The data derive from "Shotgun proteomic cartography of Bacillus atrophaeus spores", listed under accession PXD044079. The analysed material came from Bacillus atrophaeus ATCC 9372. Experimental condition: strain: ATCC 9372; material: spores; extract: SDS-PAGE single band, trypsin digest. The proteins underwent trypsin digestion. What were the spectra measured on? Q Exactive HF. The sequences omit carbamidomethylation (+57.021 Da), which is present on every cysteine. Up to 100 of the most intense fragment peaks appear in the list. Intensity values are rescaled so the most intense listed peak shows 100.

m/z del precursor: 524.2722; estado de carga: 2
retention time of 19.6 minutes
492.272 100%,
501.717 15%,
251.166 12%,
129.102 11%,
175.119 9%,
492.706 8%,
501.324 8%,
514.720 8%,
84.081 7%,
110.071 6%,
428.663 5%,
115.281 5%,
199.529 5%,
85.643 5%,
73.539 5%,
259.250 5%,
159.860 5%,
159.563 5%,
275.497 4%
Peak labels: parent-CH4SO 2+ 492.27, y4 2+ 251.17, y1 175.12, y4 501.32
Best match: AM[Oxidation]VNDLGRR
Est. probability: 90%
Alternatives: none found
Chemical formula: C41H74N16O14S | Theoretical neutral mass: 1046.5291 Da | Error: +0.7 ppm | Bond coverage: 2 of 8 | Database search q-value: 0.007 | Protein: Translation initiation factor IF-2 (infB, A0ABM5LWF1) | Residues: 440-448 | Organism: Bacillus atrophaeus